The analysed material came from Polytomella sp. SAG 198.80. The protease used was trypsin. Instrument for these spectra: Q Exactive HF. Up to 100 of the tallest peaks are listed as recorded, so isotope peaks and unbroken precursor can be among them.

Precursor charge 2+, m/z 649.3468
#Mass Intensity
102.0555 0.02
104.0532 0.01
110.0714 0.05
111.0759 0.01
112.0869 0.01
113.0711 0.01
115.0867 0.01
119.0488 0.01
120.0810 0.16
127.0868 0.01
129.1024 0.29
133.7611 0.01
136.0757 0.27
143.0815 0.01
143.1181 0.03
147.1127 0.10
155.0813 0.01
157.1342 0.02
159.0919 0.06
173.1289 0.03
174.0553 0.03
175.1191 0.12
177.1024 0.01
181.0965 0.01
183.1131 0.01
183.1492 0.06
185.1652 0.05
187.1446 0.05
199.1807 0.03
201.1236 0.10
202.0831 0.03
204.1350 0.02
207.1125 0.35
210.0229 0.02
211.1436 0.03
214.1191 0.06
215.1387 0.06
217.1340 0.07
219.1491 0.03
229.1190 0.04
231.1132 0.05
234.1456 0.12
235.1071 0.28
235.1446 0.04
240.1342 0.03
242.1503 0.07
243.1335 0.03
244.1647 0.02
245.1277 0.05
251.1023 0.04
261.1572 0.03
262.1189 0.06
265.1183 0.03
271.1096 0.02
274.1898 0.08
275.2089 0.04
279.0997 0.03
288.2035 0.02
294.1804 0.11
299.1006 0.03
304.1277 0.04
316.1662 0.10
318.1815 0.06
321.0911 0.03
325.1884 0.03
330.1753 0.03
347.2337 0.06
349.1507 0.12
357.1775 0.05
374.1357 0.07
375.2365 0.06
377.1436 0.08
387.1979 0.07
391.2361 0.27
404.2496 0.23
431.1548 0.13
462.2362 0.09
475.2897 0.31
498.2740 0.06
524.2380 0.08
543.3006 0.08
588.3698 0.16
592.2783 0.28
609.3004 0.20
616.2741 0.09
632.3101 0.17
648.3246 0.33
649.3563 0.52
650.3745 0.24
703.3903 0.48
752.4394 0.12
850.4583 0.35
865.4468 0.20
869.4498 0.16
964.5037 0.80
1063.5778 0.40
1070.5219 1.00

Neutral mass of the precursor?
It is 1296.679 Da, since (m/z − 1.00728) × 2 gives that value.

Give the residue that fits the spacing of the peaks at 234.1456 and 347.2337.
The gap amounts to 113.0881; the matching residue is leucine or isoleucine (L/I) at residue mass 113.0841.

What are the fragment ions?
y9+ at 964.50, y7+ at 703.39, y10+ at 1063.58, a2+ at 207.11, y8+ at 850.46, y5+ at 475.29, y1-H2O+ at 129.10, b2+ at 235.11, Y immonium at 136.08, y4+ at 404.25, y6+ at 588.37, F immonium at 120.08, y2+ at 234.15, y1+ at 147.11, int LS at 201.12, b3-H2O+ at 316.17, int NFD at 377.14, int IAG at 242.15, y3+ at 347.23, int VN at 214.12, int NF at 262.12, int DIAG at 357.18, int DI at 229.12, int LS-CO at 173.13, int LS-H2O at 183.11

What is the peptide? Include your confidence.
AYVNFDIAGLSK [good]

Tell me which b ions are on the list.
b2.

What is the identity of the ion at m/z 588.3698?
m/z: 588.3698 | Ion: y6+ | Description: the last 6 residues (IAGLSK), charge 1+

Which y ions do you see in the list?
y1, y2, y3, y4, y5, y6, y7, y8, y9 and y10.

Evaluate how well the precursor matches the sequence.
The deviation from the calculated m/z of 649.3430 is +5.9 ppm.